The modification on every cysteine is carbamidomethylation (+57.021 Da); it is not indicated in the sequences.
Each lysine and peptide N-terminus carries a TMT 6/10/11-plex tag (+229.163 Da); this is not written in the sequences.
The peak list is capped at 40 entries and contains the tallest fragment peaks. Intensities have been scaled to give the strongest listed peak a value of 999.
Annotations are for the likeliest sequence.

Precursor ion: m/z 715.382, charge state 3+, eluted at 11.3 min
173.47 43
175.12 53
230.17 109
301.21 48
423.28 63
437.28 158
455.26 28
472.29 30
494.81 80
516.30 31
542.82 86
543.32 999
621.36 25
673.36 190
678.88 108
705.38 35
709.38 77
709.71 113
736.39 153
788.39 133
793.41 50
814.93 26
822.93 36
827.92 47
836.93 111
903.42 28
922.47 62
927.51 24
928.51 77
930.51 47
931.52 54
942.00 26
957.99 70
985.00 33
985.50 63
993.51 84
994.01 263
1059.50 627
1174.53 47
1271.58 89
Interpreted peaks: 543.32 (b6(2+)); 1059.50 (y10); 673.36 (y6); 437.28 (b4(2+)); 736.39 (b10(2+)); 788.39 (y7); 709.71 (precursor-17(3+)); 836.93 (b12(2+)); 230.17 (tag ion); 678.88 (b9(2+)); 1271.58 (y12); 709.38 (precursor-18(3+)); 922.47 (y15(2+)); 175.12 (y1); 793.41 (b11(2+)); 301.21 (b1); 827.92 (b12-18(2+)); 1174.53 (y11); 516.30 (b3); 472.29 (y4); 903.42 (y8); 455.26 (y4-17); 814.93 (y13(2+)); 942.00 (b14(2+)); 621.36 (b8(2+))
Candidates, best first:
1. ASQKPN(deam)GVDDNSPISR (0.99)
Theoretical neutral mass: 2143.1275 Da
Intensity explained: 76%
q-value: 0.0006
Taxon: Chaetomium thermophilum

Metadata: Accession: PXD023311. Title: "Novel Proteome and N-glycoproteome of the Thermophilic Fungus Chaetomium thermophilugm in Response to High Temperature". This one is from Thermochaetoides thermophila. The sample: strain: CGMCC 3.17990; material: mycelium; medium: CCM medium; time: 3 days growth; temperature: 30, 50 and 55 °C mixed in one TMT set; fraction: 9. The sample was digested using trypsin. The measurements used Q Exactive Plus as the mass spectrometer and HCD for fragmentation.